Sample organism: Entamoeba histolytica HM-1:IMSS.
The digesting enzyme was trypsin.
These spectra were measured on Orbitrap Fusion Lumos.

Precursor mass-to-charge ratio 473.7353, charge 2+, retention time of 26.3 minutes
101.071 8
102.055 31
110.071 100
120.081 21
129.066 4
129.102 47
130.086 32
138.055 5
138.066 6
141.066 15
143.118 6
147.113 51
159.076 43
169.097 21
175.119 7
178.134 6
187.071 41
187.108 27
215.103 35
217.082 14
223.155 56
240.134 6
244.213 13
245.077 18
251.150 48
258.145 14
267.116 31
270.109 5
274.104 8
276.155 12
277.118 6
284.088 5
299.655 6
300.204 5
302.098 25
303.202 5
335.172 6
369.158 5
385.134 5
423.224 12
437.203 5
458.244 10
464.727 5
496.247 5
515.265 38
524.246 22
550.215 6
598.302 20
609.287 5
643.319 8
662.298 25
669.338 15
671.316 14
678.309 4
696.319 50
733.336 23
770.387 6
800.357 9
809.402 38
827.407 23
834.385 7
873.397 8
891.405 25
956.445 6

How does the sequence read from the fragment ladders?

The uncharged mass of the precursor at m/z 473.7353 (2+) is 945.456 Da.

Reading from the C-terminal end, the y series starts at water plus a proton (19.018):
y1 147.113: +128.095 = K
y2 276.155: +129.042 = E
y3 423.224: +147.069 = F
y? 609.287: +186.063 = a gap (could be W, or A + D, or E + G, in either order)
y? 696.319: +87.032 = S
y? 809.402: +113.083 = L/I
From the last y ion to the whole peptide (MH+): 137.06 = H

Reading the b ions from the N-terminus, with a proton (1.007) as the start:
b2 251.150: +250.143 = a gap (could be H + L/I, in either order)
b? 524.246: +273.096 = a gap (could be C(+57.02) + L/I, or S + W, in either order)
b? 671.316: +147.070 = F
b? 800.357: +129.041 = E
Interval from the last b ion to the full peptide (MH+ less H2O): 128.10 = K

The steps fix HLS<gap 186.063>FEK, where a mass stands for residues that they leave open. L = Leu or Ile.

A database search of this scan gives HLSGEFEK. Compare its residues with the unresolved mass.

186.063: GE, 186.064 by calculation
Calculated mass 945.456 Da; observed 945.456 Da.

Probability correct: 0.99
Peak identities: 147.113 -> y1; 276.155 -> y2; 423.224 -> y3; 609.287 -> y5; 696.319 -> y6; 809.402 -> y7; 251.150 -> b2; 524.246 -> b5; 671.316 -> b6; 800.357 -> b7; 129.102 -> y1-18; 130.086 -> y1-17; 258.145 -> y2-18; 678.309 -> y6-18; 223.155 -> a2; 496.247 -> a5; 643.319 -> a6; 464.727 -> p-18^2+; 159.076 -> int. GE-28; 187.071 -> int. GE; 274.104 -> int. SGE; 277.118 -> int. EF; 102.055 -> E immonium; 110.071 -> H immonium; 120.081 -> F immonium